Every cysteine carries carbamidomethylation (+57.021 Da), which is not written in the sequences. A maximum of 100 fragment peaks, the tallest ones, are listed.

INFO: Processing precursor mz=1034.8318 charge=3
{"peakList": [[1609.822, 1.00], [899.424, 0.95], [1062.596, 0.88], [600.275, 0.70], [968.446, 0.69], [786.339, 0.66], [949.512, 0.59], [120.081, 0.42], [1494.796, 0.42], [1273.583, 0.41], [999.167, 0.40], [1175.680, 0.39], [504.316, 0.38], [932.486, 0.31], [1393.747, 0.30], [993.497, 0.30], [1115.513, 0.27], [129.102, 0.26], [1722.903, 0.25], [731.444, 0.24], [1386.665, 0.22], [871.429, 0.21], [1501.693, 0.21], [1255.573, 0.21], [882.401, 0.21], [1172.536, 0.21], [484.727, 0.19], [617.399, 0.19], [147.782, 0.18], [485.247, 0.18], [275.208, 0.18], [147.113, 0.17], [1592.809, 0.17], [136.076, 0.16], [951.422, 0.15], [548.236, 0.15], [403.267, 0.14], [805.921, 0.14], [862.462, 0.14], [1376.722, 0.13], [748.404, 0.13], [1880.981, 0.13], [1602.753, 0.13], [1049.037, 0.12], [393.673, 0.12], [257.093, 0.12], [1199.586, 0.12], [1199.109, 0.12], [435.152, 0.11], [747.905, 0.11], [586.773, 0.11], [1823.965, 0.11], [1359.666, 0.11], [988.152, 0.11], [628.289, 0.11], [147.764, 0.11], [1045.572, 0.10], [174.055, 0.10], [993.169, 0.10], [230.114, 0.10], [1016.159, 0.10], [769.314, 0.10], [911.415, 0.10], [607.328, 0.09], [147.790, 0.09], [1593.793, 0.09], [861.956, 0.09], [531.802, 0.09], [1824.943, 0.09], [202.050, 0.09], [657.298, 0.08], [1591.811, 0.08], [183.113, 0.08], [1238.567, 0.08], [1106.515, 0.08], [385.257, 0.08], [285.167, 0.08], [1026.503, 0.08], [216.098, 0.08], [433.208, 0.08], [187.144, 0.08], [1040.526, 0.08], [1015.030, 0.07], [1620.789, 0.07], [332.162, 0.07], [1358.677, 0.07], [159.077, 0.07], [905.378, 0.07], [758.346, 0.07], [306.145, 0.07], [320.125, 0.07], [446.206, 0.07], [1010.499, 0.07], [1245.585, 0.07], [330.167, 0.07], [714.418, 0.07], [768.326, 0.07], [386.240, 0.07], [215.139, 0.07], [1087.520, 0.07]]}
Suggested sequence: QRAEN(deam)GELCFGT(ph)IDTWILWNLTQKK [tentative]; else QRAEN(deam)GELCFGTIDT(ph)WILWNLTQKK [tentative]
The site of the modification is ambiguous.
Neutral mass: 3101.474 Da
Fragment annotation (first sequence): 120.081 -> immonium F | 129.102 -> y1-H2O+ | 147.113 -> y1+ | 275.208 -> y2+ | 285.167 -> b2+ | 330.167 -> IDT internal | 385.257 -> y3-H2O+ | 386.240 -> y3-NH3+ | 393.673 -> b7++ | 403.267 -> y3+ | 485.247 -> b4+ | 504.316 -> y4+ | 600.275 -> b5+ | 617.399 -> y5+ | 657.298 -> b6+ | 714.418 -> y6-NH3+ | 731.444 -> y6+ | 758.346 -> a7+ | 768.326 -> b7-H2O+ | 769.314 -> b7-NH3+ | 786.339 -> b7+ | 871.429 -> a8+ | 882.401 -> b8-NH3+ | 899.424 -> b8+

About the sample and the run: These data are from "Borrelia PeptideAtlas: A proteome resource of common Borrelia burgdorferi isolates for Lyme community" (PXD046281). This sample is of Borreliella burgdorferi origin. Experimental condition: run type: fraction series; strain: B31-5A4; extract: total proteome, high pH reversed-phase fractionation; fraction: fraction 12.